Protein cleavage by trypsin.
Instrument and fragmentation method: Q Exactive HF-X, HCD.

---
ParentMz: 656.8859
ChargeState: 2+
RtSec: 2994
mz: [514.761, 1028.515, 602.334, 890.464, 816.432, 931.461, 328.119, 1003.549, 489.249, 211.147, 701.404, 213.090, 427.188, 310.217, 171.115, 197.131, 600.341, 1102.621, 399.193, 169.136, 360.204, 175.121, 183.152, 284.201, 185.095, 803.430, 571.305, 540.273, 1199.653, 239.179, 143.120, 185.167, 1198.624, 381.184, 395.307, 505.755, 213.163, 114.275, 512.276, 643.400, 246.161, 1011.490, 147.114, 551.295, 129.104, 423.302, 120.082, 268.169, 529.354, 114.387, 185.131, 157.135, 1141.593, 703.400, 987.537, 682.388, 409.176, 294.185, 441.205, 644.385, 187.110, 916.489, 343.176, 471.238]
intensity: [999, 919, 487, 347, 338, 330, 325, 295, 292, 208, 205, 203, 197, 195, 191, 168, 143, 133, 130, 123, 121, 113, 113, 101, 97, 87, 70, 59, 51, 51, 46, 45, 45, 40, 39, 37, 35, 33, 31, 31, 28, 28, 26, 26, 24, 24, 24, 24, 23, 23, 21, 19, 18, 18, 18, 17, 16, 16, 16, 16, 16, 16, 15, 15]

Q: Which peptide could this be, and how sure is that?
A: LPVISC(cam)NGALIR
Match confidence: 0.99
Lower-ranked matches: n/a

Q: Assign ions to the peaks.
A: [(175.121, "y1"), (183.152, "a2"), (211.147, "b2"), (310.217, "b3"), (395.307, "a4"), (423.302, "b4"), (529.354, "y5"), (600.341, "y11²⁺"), (643.400, "y6"), (803.430, "y7"), (890.464, "y8"), (1003.549, "y9"), (1102.621, "y10")]
Another precursor seems to contribute: LGLPDDVIENAR, 2+, precursor 656.36. Ions: b2 171.115, y2 246.161, b3 284.201, y3 360.204, y4 489.249, y5 602.334, y6 701.404, y7 816.432, y8 931.461, y9 1028.515, y10 1141.593, y11 1198.624